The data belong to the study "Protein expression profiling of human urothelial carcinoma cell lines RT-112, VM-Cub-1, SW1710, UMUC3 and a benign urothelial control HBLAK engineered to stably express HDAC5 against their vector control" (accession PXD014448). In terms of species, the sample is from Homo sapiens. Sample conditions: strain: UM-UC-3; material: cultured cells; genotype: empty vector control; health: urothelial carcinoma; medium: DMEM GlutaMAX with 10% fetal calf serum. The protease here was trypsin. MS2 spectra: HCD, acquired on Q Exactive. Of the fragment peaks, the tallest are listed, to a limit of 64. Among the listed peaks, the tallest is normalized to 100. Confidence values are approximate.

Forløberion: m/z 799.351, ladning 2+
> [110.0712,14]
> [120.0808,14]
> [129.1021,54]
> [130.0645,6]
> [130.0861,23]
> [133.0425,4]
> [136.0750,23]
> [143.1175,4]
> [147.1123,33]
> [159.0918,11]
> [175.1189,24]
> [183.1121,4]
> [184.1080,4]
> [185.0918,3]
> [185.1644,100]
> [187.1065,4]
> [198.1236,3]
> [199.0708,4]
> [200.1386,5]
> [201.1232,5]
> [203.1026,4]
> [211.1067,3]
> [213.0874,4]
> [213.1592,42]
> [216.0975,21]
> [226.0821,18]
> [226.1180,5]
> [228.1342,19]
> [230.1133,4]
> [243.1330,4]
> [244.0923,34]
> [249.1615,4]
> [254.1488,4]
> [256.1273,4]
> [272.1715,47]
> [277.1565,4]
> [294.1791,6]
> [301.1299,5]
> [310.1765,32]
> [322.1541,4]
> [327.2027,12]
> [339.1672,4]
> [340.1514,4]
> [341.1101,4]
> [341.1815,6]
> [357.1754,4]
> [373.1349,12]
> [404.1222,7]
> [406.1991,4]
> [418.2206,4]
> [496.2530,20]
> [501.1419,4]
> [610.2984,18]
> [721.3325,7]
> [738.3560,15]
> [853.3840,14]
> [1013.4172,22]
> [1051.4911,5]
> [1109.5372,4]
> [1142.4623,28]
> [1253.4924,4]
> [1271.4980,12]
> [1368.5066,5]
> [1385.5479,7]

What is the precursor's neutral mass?
(m/z − 1.00728) × 2 = 1596.687 Da.

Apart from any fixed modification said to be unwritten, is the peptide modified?
Affirmative: carbamidomethylation on C6.

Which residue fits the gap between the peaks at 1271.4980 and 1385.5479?
A residue mass of 114.0429, that of asparagine (N), matches the observed gap of 114.0499.

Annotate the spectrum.
y_1 +K at 147.11; y_2 +Y at 310.18; y_3 +W at 496.25; y_4 +N at 610.30; y_5 +Q at 738.36; y_6 +D at 853.38; y_7 +C[+57.0215] at 1013.42; y_8 +E at 1142.46; y_9 +E at 1271.50; y_10 +N at 1385.55; b_2 +VL at 213.16; b_3 +N at 327.20; y_1-H2O at 129.10; y_1-NH3 at 130.09; y_5-NH3 at 721.33; y_9-H2O at 1253.49; y_10-NH3 at 1368.51; a_2 at 185.16; internal-LN-CO at 200.14; internal-NE-CO at 216.10; internal-NE-H2O at 226.08; internal-LN at 228.13; internal-NE at 244.09; internal-NW at 301.13; internal-LNE-H2O at 339.17; internal-LNE at 357.18; internal-NEE at 373.13; internal-C[+57.0215]DQ at 404.12; imm. C(cam) at 133.04; imm. Y at 136.08; imm. W at 159.09

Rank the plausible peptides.
VLNEEC[+57.0215]DQNWYK
Reliability: secure, 99%

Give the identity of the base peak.
The ion at m/z 185.1644 is a_2, corresponding to the first 2 residues (VL), charge 1+, minus CO.